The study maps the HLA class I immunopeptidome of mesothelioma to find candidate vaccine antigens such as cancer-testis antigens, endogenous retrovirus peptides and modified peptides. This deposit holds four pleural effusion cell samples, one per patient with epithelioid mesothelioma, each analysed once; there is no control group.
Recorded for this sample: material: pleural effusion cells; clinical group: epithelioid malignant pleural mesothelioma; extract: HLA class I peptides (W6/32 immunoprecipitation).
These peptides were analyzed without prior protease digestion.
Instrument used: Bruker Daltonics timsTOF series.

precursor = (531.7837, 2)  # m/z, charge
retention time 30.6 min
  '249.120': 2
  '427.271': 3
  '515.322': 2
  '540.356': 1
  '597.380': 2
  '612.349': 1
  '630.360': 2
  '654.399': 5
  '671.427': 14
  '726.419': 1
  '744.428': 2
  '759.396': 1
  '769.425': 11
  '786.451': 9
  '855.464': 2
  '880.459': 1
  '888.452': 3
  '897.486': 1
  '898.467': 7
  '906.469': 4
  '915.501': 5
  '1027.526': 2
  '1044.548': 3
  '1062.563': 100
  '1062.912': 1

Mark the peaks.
[(671.427, "y6"), (786.451, "y7"), (915.501, "y8"), (888.452, "b8"), (427.271, "y3-NH3"), (540.356, "y4-NH3"), (597.380, "y5-NH3"), (654.399, "y6-NH3"), (769.425, "y7-NH3"), (897.486, "y8-H2O"), (898.467, "y8-NH3"), (249.120, "a2"), (1062.563, "prec")]

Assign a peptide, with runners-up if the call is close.
FEDGGIIRR
Match probability: 99%
Other contenders: none found

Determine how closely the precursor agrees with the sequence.
By calculation the m/z is 531.7882, which means an error of -8.4 ppm.

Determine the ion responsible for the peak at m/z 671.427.
That peak, m/z 671.427, is y6: the last 6 residues (GGIIRR), charge 1+.

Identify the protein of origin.
Peptidyl-prolyl cis-trans isomerase FKBP5 (FKBP5, Q13451), residues 143 to 151.